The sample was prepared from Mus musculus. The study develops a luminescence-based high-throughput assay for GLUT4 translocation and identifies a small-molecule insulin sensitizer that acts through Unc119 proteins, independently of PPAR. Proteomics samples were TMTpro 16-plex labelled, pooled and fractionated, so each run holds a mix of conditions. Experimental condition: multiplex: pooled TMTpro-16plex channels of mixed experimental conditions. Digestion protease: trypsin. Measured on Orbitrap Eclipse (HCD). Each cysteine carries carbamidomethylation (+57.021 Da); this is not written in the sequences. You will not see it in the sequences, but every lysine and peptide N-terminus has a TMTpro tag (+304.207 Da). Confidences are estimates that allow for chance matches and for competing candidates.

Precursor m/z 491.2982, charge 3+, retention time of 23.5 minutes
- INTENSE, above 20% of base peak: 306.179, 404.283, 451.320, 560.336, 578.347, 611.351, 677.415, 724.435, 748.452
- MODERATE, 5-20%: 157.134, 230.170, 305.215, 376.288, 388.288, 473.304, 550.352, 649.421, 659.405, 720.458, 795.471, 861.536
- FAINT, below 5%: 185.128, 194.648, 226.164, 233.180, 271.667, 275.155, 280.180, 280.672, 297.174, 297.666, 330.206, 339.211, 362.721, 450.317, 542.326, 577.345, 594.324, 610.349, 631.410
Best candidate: VSSVALCK (firm)
Theoretical neutral mass: 1470.8725 Da; Error: +0.2 ppm; Intensity explained: 93%; Bond coverage: 6 of 7
Labelled peaks: internal-AL-CO 157.134, internal-AL 185.128, y1^2 226.164, y2-NH3^2 297.666, tag ion 305.215, y2^2 306.179, y3^2 362.721, a1 376.288, b1 404.283, y1 451.320, b2-H2O 473.304, a3 550.352, b3-H2O 560.336, b3 578.347, y2-NH3 594.324, y2 611.351, a4 649.421, b4-H2O 659.405, b4 677.415, a5 720.458, y3 724.435, b5 748.452, y4 795.471, b6 861.536